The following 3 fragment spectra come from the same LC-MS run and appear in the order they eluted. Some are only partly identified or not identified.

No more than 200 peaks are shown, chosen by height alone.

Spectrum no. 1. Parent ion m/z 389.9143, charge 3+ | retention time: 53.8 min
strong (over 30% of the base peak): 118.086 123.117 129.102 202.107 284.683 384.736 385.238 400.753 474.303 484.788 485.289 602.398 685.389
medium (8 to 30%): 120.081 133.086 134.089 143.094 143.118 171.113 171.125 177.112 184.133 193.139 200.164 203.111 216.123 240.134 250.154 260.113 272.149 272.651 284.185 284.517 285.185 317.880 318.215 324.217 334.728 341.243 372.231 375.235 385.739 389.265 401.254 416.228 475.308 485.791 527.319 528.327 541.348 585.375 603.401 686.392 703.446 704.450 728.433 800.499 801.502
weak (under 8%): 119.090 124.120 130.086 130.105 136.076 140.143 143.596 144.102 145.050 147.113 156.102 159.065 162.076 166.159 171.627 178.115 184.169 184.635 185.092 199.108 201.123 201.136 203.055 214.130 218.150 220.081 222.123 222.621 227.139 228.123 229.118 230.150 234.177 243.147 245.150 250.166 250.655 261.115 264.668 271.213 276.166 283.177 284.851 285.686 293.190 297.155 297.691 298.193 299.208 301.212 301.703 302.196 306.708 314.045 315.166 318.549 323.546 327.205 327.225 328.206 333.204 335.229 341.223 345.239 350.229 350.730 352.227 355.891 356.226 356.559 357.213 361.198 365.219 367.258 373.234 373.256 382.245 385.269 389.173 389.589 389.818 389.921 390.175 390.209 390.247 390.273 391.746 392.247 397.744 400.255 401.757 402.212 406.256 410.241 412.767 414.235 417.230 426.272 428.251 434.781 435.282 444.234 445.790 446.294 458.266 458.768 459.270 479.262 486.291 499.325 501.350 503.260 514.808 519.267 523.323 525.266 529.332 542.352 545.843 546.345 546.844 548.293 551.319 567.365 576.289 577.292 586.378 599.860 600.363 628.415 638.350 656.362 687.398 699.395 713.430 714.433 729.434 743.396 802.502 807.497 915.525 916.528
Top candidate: not identified
Neutral mass: 1166.721 Da

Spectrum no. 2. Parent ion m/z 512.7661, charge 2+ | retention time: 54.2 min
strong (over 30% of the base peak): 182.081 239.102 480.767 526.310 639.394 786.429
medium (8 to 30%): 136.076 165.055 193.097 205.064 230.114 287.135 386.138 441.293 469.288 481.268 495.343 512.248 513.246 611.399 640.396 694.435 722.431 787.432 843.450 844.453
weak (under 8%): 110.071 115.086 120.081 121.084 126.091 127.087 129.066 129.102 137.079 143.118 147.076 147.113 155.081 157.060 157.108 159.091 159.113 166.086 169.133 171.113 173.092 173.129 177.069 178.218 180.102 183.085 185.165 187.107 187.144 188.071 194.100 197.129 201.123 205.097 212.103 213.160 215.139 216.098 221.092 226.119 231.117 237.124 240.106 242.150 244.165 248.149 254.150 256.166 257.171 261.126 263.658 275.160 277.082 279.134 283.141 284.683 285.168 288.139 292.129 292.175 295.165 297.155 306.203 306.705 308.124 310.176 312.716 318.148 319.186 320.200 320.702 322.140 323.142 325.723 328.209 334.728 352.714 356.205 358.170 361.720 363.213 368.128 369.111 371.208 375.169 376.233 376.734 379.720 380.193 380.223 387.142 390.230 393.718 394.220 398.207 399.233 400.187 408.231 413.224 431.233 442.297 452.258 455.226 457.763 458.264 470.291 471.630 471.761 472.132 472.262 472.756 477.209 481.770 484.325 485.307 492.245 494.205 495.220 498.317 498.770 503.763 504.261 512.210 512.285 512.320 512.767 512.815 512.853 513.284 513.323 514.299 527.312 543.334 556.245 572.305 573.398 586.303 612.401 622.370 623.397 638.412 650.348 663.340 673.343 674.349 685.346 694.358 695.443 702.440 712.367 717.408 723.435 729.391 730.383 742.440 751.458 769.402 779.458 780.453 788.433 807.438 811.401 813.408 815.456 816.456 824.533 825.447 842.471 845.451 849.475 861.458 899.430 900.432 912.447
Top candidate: RQAIGLM(+15.99)GY
Conf.: 99%
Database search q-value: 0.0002; Neutral mass: 1023.518 Da
Interpreted peaks:
136.076,immonium Y
137.079,immonium Y+i
143.118,IG-28 internal
171.113,IG internal
177.069,M(+15.99)G-28 internal
182.081,y1
183.085,y1+i
205.064,M(+15.99)G internal
221.092,y2-18
239.102,y2
240.106,y2+i
242.150,AIG internal
261.126,LM(+15.99) internal
263.658,b5^2
285.168,b2
318.148,GLM(+15.99) internal
320.200,b6^2
320.702,b6^2+i
322.140,y3-64
323.142,y3-64+i
328.209,a3
356.205,b3
368.128,y3-18
375.169,GLM(+15.99)G internal
386.138,y3
387.142,y3+i
393.718,b7^2
394.220,b7^2+i
413.224,b8-18^2
431.233,IGLM(+15.99) internal
441.293,a4
442.297,a4+i
452.258,b4-17
469.288,b4
470.291,b4+i
480.767,parent-64^2
481.268,parent-64^2+i
481.770,parent-64^2+2i
492.245,y5-64
498.317,a5
503.763,parent-18^2
504.261,parent-18^2+i
512.767,parent^2
526.310,b5
527.312,b5+i
556.245,y5
611.399,a6
612.401,a6+i
622.370,b6-17
639.394,b6
640.396,b6+i
722.431,b7-64
723.435,b7-64+i
769.402,b7-17
786.429,b7
787.432,b7+i
788.433,b7+2i
815.456,a8
816.456,a8+i
825.447,b8-18
843.450,b8
844.453,b8+i
845.451,b8+2i

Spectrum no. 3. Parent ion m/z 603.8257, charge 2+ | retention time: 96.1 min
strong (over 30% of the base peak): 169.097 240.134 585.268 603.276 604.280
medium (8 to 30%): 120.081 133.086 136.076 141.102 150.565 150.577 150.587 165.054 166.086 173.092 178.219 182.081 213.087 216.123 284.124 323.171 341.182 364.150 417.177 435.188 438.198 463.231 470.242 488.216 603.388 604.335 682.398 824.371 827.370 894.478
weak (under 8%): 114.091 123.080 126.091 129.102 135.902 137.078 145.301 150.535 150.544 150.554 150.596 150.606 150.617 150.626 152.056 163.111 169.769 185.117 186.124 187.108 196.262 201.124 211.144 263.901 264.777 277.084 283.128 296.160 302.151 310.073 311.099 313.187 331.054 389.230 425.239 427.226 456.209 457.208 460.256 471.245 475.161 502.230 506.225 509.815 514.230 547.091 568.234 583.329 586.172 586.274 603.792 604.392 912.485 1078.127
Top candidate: LPMGALVETIY
Conf.: 90%
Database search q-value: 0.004; Neutral mass: 1205.637 Da
Interpreted peaks:
136.076,immonium Y
137.078,immonium Y+i
182.081,y1
211.144,b2
470.242,b5
583.329,b6
682.398,b7
894.478,b9-18
912.485,b9

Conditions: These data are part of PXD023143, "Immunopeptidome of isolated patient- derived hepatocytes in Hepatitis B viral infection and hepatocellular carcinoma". Source species: Homo sapiens. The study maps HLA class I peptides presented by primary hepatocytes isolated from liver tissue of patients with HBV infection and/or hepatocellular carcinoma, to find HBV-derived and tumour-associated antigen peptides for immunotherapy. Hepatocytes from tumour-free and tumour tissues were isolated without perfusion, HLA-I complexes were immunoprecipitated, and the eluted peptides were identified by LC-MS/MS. Sample details: extract: HLA-I bound peptides (immunoprecipitation). Was there a digestion step? No, the peptides were measured without protease treatment. For these measurements the instrument was Orbitrap Fusion Lumos and fragmentation was done by HCD.